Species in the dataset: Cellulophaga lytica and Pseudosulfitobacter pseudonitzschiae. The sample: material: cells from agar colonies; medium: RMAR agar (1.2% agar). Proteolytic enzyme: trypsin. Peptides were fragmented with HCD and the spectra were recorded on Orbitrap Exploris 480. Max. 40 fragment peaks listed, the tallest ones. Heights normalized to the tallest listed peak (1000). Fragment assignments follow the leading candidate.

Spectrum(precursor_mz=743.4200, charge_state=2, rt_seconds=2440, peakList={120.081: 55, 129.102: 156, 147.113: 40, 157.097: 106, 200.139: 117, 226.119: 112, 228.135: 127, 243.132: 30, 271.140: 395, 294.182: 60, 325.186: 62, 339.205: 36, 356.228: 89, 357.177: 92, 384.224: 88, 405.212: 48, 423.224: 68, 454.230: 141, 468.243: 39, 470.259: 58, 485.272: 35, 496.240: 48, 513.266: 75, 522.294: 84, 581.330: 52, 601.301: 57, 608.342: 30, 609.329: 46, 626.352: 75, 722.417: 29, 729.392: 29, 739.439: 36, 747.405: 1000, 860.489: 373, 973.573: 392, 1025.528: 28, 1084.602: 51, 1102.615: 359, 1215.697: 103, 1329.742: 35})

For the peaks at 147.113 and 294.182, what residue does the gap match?
Gap 147.069: phenylalanine (F), residue mass 147.068.

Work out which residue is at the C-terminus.
Lysine (K).

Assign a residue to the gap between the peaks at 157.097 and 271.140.
The two peaks differ by 114.043; this matches asparagine (N), residue mass 114.043.

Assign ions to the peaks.
y1 147.113
y2 294.182
y3 423.224
y4 522.294
y6 747.405
y7 860.489
y8 973.573
y9 1102.615
y10 1215.697
y11 1329.742
b2 157.097
b3 271.140
b4 384.224
b5 513.266
b6 626.352
b7 739.439
y3-H2O 405.212
y6-H2O 729.392
y9-H2O 1084.602
b5-NH3 496.240
b6-NH3 609.329
a2 129.102
a4 356.228
a5 485.272
NL-CO internal 200.139
PQ internal 226.119
NL internal 228.135
LE internal 243.132
PQV internal 325.186
LPQ internal 339.205
NLE internal 357.177
PQVE internal 454.230
NLEL internal 470.259
PQVEF internal 601.301
imm(F) 120.081

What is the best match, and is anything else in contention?
GVNLELLPQVEFK
Certainty: confident